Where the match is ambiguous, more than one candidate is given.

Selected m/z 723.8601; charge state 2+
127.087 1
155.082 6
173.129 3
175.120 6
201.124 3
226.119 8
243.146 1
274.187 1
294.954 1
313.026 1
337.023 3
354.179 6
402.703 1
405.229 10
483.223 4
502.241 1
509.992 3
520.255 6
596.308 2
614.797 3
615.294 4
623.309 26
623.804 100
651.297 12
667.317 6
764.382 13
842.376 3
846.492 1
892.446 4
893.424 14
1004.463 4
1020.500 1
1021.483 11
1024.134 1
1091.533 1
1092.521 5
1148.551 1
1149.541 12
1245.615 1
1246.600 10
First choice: LSPGAQQ(+0.98)LMDMVR (95%)
Intensity explained: 83% | Cleavages seen: 12 of 12 | Species: Homo sapiens | Neutral mass: 1445.706 Da
Interpreted peaks:
int PG-CO: 127.087
int PG: 155.082
a_2: 173.129
y_1: 175.120
b_2: 201.124
int PGA: 226.119
y_2: 274.187
int PGAQ: 354.179
y_3: 405.229
int PGAQQ(+0.98): 483.223
y_4-H2O: 502.241
y_4: 520.255
int PGAQQ(+0.98)L: 596.308
y_11-H2O^2: 614.797
y_11-NH3^2: 615.294
y_11^2: 623.804
y_5: 651.297
y_12^2: 667.317
y_6: 764.382
y_7: 893.424
y_8-NH3: 1004.463
y_8: 1021.483
y_9: 1092.521
y_10: 1149.541
y_11: 1246.600

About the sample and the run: Organism(s): Homo sapiens. Protease for the digest: trypsin. Fragmented by HCD.